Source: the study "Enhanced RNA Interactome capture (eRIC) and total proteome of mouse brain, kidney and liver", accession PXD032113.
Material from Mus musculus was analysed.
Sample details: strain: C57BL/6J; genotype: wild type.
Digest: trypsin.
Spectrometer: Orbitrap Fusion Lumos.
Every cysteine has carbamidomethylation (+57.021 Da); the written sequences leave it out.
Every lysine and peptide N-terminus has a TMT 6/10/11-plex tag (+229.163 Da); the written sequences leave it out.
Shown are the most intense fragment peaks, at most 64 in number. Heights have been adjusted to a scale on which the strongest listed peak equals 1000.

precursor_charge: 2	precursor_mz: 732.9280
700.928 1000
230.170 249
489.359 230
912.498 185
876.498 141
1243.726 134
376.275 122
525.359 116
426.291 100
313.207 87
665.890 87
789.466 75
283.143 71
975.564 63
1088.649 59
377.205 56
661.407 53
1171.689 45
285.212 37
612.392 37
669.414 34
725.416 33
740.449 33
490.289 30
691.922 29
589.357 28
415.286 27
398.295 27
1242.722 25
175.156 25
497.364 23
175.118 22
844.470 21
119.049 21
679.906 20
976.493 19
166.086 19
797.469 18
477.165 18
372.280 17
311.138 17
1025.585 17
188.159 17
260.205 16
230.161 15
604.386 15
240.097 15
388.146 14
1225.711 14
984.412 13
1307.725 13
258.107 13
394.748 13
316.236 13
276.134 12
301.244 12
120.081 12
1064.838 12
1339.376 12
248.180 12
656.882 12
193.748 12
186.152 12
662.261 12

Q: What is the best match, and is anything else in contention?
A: M(ox)LVSGAGDIK - 0.99

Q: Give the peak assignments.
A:
  230.170 intact tag
  376.275 y1
  377.205 b1
  426.291 b2-CH4SO
  489.359 y2
  490.289 b2
  525.359 b3-CH4SO
  589.357 b3
  604.386 y3
  612.392 b4-CH4SO
  661.407 y4
  669.414 b5-CH4SO
  700.928 precursor-CH4SO++
  740.449 b6-CH4SO
  789.466 y6
  797.469 b7-CH4SO
  876.498 y7
  912.498 b8-CH4SO
  975.564 y8
  976.493 b8
  1025.585 b9-CH4SO
  1088.649 y9